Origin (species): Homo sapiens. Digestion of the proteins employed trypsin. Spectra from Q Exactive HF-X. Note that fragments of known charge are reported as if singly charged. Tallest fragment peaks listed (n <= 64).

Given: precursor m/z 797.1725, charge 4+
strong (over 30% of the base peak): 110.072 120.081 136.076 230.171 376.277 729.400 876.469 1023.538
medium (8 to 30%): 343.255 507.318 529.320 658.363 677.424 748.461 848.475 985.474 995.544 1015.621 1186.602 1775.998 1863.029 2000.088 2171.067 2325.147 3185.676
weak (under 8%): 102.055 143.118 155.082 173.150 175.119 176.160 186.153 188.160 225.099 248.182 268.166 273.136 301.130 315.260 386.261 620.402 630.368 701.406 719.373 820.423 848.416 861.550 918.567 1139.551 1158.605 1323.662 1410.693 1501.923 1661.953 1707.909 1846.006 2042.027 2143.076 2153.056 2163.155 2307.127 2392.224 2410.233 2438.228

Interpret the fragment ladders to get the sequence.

The precursor m/z of 797.1725 at charge 4+ translates to a neutral mass of 3184.661 Da.

Beginning at water plus a proton (19.018), read the y ions from the C-terminus:
y1 376.277: +357.259 = K(+229.16)
y2 507.318: +131.041 = M
y3 620.402: +113.084 = L/I
y4 677.424: +57.022 = G
y5 748.461: +71.037 = A
y6 861.550: +113.089 = L/I
y7 918.567: +57.017 = G
y8 1015.621: +97.054 = P
y10 1501.923: +486.302 = a mass that would fit E + K(+229.16)
y11 1661.953: +160.030 = C(+57.02)
y12 1775.998: +114.045 = N
y13 1863.029: +87.031 = S
y14 2000.088: +137.059 = H
y15 2163.155: +163.067 = Y
How far from the last y ion to MH+? 1022.51 = an unassigned stretch

We read the b series from the N-terminus, starting from a proton (1.007):
b1 343.255: +342.248 = L/I with the terminal +229.16
b(n) 529.320: +186.065 = a mass that would fit W, or A + D, or E + G
b(n) 658.363: +129.043 = E
b(n) 729.400: +71.037 = A
b(n) 876.469: +147.069 = F
b(n) 1023.538: +147.069 = F
b(n) 1186.602: +163.064 = Y
b(n) 1323.662: +137.060 = H
b(n) 1410.693: +87.031 = S
b(n) 2042.027: +631.334 = an unassigned stretch
b(n) 2171.067: +129.040 = E
b(n) 2325.147: +154.080 = a mass that would fit G + P
b(n) 2438.228: +113.081 = L/I

Joining the ladders at b 2042.027 and y 1501.923: 357.27 = K(+229.16)

So far the sequence reads [TMT6plex]-L<186.065>EAFFYHSNC[Carbamidomethyl]K[TMT6plex]EPGLAGLMK[TMT6plex], with masses in place of the unread parts. L = Leu or Ile.

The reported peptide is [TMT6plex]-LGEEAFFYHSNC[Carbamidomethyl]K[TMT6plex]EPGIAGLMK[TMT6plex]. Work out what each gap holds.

GE weighs 186.064, for the gap of 186.065.
Its calculated mass is 3184.666 Da, and the precursor gives 3184.661.

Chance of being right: 0.99
Fragment matches: 102.06 immonium E, 110.07 immonium H, 120.08 immonium F, 136.08 immonium Y, 155.08 int(PG), 225.10 int(HS), 230.17 intact tag, 268.17 int(PGI), 273.14 int(YH-CO), 301.13 int(YH), 315.26 a1, 343.26 b1, 376.28 y1, 507.32 y2, 529.32 b3, 620.40 y3, 630.37 a4, 658.36 b4, 677.42 y4, 701.41 a5, 719.37 int(SNC[Carbamidomethyl]K[TMT6plex]), 729.40 b5, 748.46 y5, 848.48 a6, 861.55 y6, 876.47 b6, 918.57 y7, 995.54 a7, 1015.62 y8, 1023.54 b7, 1158.61 a8, 1186.60 b8, 1323.66 b9, 1410.69 b10, 1501.92 y10, 1661.95 y11, 1776.00 y12, 1846.01 y13-NH3, 1863.03 y13, 2000.09 y14, 2042.03 b13, 2143.08 a14, 2153.06 b14-H2O, 2163.16 y15, 2171.07 b14, 2307.13 b16-H2O, 2325.15 b16, 2410.23 a17, 2438.23 b17, 3185.68 parent